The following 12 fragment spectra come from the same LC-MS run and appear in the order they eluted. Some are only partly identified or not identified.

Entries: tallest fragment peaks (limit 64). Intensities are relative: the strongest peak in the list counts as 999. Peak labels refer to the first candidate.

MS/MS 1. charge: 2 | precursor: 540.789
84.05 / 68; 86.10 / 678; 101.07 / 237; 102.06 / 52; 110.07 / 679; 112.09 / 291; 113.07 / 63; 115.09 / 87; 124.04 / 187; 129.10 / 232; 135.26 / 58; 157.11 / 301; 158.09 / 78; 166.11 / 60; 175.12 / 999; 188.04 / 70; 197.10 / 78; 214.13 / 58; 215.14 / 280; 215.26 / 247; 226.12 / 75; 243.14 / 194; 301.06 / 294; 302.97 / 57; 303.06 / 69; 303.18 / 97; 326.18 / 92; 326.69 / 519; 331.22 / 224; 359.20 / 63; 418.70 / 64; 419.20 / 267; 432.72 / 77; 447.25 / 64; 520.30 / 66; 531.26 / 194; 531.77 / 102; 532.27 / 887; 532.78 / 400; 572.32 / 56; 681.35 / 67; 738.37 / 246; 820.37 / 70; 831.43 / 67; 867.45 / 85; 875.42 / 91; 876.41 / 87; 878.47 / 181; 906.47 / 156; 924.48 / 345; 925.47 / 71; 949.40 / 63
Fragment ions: y(1) +R = 175.12, y(3) +AG = 303.18, y(8) = 867.45, y(9) +G = 924.48, b(2) +RG = 214.13, b(9) = 906.47, y(1)-H2O = 157.11, y(1)-NH3 = 158.09, b(2)-NH3 = 197.10, b(8)-H2O = 831.43, a(9) = 878.47, parent-NH3^2 = 532.27, immonium E-H2O = 84.05, immonium E = 102.06, immonium H = 110.07, immonium R-NH3 = 112.09
Peptide: RGEHARAAGR
Probability correct: 25%
Close rivals: none
Measured neutral mass: 1079.563 Da

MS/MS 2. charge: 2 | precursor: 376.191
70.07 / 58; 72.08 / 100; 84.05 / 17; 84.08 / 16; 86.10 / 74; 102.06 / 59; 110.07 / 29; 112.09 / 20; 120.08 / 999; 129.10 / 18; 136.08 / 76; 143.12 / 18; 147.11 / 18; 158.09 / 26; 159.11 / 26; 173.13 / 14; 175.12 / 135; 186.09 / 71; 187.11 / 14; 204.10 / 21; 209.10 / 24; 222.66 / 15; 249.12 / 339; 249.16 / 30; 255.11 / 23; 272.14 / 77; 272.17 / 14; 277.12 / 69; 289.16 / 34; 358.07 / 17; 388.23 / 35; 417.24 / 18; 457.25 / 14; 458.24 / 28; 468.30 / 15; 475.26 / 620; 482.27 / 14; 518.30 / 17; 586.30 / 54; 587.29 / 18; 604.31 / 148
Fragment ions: y(1) +R = 175.12, y(5) = 475.26, y(6) +E = 604.31, b(2) +FE = 277.12, y(1)-NH3 = 158.09, y(5)-H2O = 457.25, y(5)-NH3 = 458.24, y(6)-H2O = 586.30, a(2) = 249.12, VS-CO internal = 159.11, VS internal = 187.11, immonium V = 72.08, immonium E-H2O = 84.05, immonium E = 102.06, immonium R-NH3 = 112.09, immonium F = 120.08
Peptide: FEGVSGR
Probability correct: 45%
Close rivals: none
Measured neutral mass: 750.367 Da

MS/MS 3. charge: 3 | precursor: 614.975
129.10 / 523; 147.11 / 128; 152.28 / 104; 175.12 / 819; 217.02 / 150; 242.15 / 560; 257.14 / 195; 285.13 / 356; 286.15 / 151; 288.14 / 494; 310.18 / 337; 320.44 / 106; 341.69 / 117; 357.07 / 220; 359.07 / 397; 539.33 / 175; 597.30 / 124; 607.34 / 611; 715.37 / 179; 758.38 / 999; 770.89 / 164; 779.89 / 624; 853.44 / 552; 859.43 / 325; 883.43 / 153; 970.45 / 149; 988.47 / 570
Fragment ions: y(1) +R = 175.12, y(10)^2 = 607.34, y(12)^2 +TD = 715.37, y(13)^2 +E = 779.89, y(14)^2 +F = 853.44, b(2) +HF = 285.13, y(13)-H2O^2 = 770.89, a(2) = 257.14
Peptide: HFETDHHQIRVPGNR
Probability correct: 90%
Close rivals: none
Measured neutral mass: 1841.903 Da

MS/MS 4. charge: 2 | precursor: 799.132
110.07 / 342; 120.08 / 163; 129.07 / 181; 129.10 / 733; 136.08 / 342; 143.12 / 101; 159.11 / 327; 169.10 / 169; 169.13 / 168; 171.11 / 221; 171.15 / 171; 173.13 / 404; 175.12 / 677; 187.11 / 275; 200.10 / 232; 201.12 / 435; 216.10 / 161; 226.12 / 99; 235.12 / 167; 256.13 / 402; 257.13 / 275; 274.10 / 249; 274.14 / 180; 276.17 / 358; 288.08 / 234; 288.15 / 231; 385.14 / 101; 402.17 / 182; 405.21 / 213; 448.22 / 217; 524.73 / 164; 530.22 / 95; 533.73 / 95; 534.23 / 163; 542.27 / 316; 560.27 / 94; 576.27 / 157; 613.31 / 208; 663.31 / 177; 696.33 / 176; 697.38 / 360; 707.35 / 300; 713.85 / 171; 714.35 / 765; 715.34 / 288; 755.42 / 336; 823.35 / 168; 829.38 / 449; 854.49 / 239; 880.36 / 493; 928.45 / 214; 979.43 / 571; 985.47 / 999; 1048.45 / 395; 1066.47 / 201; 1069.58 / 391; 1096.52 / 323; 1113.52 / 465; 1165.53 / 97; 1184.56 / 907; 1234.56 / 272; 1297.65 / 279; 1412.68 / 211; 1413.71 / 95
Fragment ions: nothing assigned
Peptide: unknown
Measured neutral mass: 1596.249 Da

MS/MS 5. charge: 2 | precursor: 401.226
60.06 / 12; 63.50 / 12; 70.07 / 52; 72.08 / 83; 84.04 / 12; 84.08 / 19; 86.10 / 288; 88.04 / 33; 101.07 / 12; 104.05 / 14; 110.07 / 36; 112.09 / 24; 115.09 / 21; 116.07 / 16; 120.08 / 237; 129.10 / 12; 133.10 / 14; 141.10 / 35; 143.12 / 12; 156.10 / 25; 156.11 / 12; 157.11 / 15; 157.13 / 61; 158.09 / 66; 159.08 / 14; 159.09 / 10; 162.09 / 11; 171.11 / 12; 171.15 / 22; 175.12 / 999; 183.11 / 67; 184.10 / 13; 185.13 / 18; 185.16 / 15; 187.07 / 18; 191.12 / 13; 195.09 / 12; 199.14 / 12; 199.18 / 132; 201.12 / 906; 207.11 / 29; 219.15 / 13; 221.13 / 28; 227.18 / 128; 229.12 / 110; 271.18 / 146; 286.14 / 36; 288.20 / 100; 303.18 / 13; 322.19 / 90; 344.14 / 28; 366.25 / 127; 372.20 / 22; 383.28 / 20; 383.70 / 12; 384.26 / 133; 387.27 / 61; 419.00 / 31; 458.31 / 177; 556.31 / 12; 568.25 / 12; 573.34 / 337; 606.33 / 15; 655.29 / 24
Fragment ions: y(1) +R = 175.12, y(2) +L = 288.20, y(3) +V = 387.27, y(4) +A = 458.31, y(5) +D = 573.34, b(2) +DL = 229.12, b(3) +D = 344.14, y(1)-H2O = 157.11, y(1)-NH3 = 158.09, y(2)-NH3 = 271.18, y(5)-NH3 = 556.31, a(1) = 88.04, a(2) = 201.12, AV-CO internal = 143.12, DA-CO internal = 159.08, AV internal = 171.11, DA internal = 187.07, DAV internal = 286.14, immonium V = 72.08, immonium L/I = 86.10, immonium R-NH3 = 112.09
Peptide: DLDAVLR
Probability correct: 75%
Close rivals: none
Measured neutral mass: 800.437 Da

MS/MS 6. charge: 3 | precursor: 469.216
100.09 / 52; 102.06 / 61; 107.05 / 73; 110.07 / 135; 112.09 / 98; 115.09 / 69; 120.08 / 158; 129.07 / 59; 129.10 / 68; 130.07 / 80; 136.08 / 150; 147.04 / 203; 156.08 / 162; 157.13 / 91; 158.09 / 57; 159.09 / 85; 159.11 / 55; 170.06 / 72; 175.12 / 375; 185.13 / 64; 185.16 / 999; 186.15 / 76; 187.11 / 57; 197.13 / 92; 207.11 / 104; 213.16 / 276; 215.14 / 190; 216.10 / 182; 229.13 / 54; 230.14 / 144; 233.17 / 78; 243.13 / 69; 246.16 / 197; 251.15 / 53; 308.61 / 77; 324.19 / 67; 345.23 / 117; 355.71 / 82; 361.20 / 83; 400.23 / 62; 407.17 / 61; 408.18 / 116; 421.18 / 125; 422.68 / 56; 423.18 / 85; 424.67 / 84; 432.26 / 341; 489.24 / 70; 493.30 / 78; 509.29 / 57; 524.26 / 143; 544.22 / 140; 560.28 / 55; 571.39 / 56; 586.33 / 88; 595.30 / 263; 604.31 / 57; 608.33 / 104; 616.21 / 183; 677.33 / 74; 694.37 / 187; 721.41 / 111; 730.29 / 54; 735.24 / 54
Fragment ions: nothing assigned
Peptide: unassigned
Measured neutral mass: 1404.626 Da

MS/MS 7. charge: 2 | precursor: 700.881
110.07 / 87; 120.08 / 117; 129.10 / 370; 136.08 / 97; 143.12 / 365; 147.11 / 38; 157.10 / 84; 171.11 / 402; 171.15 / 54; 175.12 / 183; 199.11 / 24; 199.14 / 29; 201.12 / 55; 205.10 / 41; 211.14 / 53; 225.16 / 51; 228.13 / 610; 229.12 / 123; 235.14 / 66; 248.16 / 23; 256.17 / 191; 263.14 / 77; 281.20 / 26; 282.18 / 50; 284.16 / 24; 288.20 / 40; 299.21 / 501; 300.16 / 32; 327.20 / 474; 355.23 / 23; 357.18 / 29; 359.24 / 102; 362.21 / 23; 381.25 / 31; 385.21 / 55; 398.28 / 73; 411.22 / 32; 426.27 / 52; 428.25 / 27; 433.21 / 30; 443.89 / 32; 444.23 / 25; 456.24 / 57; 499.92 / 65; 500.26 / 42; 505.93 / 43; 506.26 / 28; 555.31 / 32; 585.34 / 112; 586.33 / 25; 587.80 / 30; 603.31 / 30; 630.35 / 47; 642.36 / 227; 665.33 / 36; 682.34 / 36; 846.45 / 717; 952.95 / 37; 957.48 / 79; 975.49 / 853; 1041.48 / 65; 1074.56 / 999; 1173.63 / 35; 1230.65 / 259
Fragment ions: nothing assigned
Peptide: unidentified
Measured neutral mass: 1399.747 Da

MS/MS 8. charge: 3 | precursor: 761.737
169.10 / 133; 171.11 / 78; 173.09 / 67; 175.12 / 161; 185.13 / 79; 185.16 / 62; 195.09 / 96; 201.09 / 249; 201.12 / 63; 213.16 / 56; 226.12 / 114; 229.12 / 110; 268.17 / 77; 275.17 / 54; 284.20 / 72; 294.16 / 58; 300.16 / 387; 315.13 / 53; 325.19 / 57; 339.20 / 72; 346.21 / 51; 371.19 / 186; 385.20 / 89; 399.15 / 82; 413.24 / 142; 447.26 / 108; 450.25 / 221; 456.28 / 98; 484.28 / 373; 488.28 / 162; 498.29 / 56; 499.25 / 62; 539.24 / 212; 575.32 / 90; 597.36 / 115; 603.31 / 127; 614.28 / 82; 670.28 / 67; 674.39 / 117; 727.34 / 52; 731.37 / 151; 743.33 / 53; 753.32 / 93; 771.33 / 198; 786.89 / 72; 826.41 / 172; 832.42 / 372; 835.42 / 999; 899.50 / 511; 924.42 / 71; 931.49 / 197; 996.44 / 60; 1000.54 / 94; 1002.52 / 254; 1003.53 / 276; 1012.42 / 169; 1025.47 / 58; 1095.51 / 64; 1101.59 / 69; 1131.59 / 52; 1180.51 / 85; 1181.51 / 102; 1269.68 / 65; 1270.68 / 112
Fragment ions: nothing assigned
Peptide: no confident match
Measured neutral mass: 2282.189 Da
Seems to contain ions of: LDAAGADPDGEPAVAVTQDALER, 3+, precursor 761.04. Ions: y(1) = 175.12, b(2) = 229.12, b(3) = 300.16, b(4) = 371.19, y(4) = 488.28, b(6) = 499.25, y(5) = 603.31, b(7) = 614.28, y(6) = 731.37, y(7) = 832.42, y(8) = 931.49, y(9) = 1002.52, b(11) = 1012.42, y(10) = 1101.59, b(13) = 1180.51, y(12) = 1269.68

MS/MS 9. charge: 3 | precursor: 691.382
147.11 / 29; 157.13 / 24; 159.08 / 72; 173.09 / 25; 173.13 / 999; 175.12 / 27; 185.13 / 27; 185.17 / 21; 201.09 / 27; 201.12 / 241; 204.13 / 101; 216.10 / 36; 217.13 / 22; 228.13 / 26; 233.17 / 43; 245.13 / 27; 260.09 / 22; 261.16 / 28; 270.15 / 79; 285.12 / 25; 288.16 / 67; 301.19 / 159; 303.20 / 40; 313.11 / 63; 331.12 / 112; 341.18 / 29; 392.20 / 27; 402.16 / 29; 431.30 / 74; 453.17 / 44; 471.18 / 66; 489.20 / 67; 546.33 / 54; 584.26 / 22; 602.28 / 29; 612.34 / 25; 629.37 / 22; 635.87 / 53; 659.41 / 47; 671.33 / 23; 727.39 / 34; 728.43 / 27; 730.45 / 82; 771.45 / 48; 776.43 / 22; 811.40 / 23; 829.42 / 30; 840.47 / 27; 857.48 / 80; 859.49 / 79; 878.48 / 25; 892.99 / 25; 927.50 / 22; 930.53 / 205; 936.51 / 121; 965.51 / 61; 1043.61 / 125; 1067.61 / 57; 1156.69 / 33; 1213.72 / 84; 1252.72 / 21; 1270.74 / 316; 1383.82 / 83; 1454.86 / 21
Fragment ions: nothing assigned
Peptide: no reliable match
Measured neutral mass: 2071.124 Da

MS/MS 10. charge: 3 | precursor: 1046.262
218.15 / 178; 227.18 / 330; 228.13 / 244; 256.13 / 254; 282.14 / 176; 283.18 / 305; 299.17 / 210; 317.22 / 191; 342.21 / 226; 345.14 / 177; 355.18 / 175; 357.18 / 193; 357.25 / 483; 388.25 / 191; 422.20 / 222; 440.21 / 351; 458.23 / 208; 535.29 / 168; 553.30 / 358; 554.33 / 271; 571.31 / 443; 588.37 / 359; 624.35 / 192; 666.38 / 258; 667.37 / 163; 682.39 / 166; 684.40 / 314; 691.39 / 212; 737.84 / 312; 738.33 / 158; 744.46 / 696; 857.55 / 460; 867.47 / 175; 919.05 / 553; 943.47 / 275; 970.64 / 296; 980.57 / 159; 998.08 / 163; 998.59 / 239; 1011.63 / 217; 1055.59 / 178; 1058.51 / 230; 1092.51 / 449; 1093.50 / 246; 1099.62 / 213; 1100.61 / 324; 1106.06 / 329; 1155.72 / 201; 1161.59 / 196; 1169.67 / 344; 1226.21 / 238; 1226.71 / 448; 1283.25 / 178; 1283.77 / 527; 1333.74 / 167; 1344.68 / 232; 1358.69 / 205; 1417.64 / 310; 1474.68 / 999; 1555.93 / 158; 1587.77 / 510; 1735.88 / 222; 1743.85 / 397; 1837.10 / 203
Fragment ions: nothing assigned
Peptide: no peptide assigned
Measured neutral mass: 3135.764 Da

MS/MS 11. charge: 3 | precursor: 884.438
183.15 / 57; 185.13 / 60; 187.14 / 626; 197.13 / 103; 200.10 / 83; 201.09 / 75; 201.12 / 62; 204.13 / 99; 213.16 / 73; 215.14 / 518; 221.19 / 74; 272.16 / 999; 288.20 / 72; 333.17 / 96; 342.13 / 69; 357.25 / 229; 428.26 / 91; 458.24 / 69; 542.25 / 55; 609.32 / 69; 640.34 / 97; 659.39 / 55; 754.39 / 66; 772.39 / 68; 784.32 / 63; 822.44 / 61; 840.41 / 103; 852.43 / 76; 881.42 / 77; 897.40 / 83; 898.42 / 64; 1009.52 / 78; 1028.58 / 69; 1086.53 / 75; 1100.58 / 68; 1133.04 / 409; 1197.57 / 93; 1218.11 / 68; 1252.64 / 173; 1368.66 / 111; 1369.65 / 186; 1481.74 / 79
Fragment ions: nothing assigned
Peptide: unassigned
Measured neutral mass: 2650.292 Da

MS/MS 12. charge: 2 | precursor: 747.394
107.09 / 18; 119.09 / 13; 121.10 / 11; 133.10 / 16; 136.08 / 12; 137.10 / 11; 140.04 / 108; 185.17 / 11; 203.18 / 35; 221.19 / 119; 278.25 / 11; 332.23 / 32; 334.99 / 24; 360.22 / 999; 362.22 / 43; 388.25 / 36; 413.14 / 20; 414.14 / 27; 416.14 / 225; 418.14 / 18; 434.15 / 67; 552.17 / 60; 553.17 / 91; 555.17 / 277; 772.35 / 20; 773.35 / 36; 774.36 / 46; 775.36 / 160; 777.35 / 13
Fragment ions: nothing assigned
Peptide: unassigned
Measured neutral mass: 1492.773 Da

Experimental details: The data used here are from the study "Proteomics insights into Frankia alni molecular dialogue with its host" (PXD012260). Sampled organism(s): Frankia alni ACN14a. Sample conditions: strain: ACN14a. The protein sample was treated with trypsin for digestion. Instrument = Q Exactive.